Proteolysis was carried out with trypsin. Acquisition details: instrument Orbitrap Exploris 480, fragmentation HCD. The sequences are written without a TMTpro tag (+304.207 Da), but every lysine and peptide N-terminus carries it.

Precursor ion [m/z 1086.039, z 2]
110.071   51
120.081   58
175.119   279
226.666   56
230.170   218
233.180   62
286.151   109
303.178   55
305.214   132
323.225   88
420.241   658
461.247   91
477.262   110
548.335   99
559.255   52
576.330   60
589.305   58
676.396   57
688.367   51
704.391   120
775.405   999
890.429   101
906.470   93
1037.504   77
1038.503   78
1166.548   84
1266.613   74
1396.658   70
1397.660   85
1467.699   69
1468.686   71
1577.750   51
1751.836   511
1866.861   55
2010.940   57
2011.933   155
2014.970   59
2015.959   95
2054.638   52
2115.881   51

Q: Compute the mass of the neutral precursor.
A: Evaluating 2 × (m/z − 1.00728) gives 2170.063 Da.

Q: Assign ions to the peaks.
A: 775.405 y7 | 420.241 b1 | 1751.836 y16 | 175.119 y1 | 305.214 tag ion | 704.391 b4 | 477.262 b2 | 286.151 y2-NH3 | 890.429 y8 | 548.335 a3 | 906.470 b6 | 461.247 y4 | 1166.548 y10 | 1038.503 y9 M+1 | 1037.504 y9 | 1467.699 y13 | 576.330 b3 | 120.081 imm. F | 589.305 y5 | 676.396 a4 | 303.178 y2 | 688.367 y6 | 1577.750 y14-H2O

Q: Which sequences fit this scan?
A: N[Deamidated]GVQAMVEFDSVQSAQR
Certainty: 0.99

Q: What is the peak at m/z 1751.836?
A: m/z 1751.836 is y16: the last 16 residues (GVQAMVEFDSVQSAQR), charge 1+.

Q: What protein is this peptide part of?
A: Heterogeneous nuclear ribonucleoprotein L (HNRNPL, P14866), residues 230 to 246.